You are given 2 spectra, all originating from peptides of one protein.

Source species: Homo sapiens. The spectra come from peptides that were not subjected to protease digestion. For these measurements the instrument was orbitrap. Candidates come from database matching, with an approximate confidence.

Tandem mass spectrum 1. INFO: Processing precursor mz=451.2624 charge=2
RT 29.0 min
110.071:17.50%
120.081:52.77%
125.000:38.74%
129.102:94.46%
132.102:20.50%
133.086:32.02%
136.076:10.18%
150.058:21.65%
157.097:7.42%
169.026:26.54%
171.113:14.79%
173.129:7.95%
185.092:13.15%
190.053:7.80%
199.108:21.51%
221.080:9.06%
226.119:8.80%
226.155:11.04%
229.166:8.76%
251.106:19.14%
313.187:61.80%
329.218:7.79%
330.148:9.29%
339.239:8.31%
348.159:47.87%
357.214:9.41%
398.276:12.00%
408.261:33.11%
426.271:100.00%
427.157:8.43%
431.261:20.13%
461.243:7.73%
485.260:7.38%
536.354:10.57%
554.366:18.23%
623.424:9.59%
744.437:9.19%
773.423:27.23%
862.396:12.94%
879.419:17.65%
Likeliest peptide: KPSKIPTM
Posterior probability: 99%
Also possible: none in contention
Peaks accounted for: internal PSKI (426.271), b3 (313.187), y3 (348.159), y7 (773.423), y1 (150.058), y2 (251.106), b5 (554.366), b2 (226.155), b5-18 (536.354), y3-18 (330.148), internal KIP (339.239), internal SKI (329.218), y4 (461.243)

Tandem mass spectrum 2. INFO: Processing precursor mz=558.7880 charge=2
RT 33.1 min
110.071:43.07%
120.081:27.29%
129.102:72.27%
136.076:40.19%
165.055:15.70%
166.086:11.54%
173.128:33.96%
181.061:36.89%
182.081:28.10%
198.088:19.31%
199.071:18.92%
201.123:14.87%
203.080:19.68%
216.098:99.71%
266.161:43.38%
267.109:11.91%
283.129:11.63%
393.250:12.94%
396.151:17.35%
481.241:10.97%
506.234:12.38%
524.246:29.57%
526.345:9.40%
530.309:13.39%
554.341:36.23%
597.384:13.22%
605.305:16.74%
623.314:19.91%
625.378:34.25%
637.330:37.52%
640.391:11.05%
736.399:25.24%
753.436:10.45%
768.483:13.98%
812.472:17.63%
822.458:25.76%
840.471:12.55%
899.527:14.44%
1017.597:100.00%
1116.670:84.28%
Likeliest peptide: SQIEEHKVF
Posterior probability: 99%
Also possible: none in contention
Peaks accounted for: b2 (216.098), immonium H (110.071), internal EEHK (524.246), immonium F (120.081), b2-18 (198.088), b2-17 (199.071), internal EEH (396.151), y4 (530.309), y3 (393.250), y1 (166.086)

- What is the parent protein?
  Microtubule-actin cross-linking factor 1, isoforms 6/7 (MACF1, O94854).